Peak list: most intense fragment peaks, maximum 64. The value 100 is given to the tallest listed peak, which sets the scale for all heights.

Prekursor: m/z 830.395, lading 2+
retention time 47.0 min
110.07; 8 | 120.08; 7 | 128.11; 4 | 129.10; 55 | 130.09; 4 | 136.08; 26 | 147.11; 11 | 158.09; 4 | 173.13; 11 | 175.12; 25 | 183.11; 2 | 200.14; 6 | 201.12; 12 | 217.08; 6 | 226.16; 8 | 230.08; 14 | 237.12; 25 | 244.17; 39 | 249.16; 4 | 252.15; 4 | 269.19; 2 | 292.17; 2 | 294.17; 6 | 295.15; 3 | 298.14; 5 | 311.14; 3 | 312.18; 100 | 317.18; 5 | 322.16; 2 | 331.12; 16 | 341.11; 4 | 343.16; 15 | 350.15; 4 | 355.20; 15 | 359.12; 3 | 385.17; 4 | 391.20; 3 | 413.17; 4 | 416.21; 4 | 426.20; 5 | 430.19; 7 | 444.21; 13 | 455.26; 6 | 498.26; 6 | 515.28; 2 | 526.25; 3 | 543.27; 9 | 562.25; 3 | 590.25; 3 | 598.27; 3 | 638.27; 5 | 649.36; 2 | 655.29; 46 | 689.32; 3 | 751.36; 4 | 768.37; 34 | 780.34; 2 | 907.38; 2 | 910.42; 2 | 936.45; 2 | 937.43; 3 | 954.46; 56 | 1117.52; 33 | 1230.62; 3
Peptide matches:
- VTDNLYWIGGNDHR | fairly confident, 90%
PTMs: none; Chemical formula: C73H106N22O23; Backbone bonds with an ion: 9 of 13; Stretches of unproven order: V1-T2, D3-N4, G10-D12
Identified fragments: 110.07 (H immonium); 136.08 (Y immonium); 158.09 (y1-NH3); 173.13 (a2); 175.12 (y1); 183.11 (b2-H2O); 201.12 (b2); 217.08 (int(TD)); 230.08 (int(DN)); 294.17 (y2-H2O); 295.15 (y2-NH3); 298.14 (b3-H2O); 312.18 (y2); 322.16 (int(YW-CO)); 331.12 (int(TDN)); 343.16 (int(DNL)); 350.15 (int(YW)); 391.20 (int(NLY)); 413.17 (b4-NH3); 430.19 (b4); 444.21 (int(TDNL)); 515.28 (a5); 526.25 (b5-NH3); 543.27 (b5); 598.27 (y5); 638.27 (y6-NH3); 655.29 (y6); 689.32 (b6-NH3); 751.36 (y7-NH3); 768.37 (y7); 936.45 (y8-H2O); 937.43 (y8-NH3); 954.46 (y8); 1117.52 (y9); 1230.62 (y10)

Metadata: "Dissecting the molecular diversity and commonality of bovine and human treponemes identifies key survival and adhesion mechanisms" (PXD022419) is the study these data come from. The sample: material: cell pellet. Cleavage enzyme: trypsin. Mass spectrometer: Q Exactive.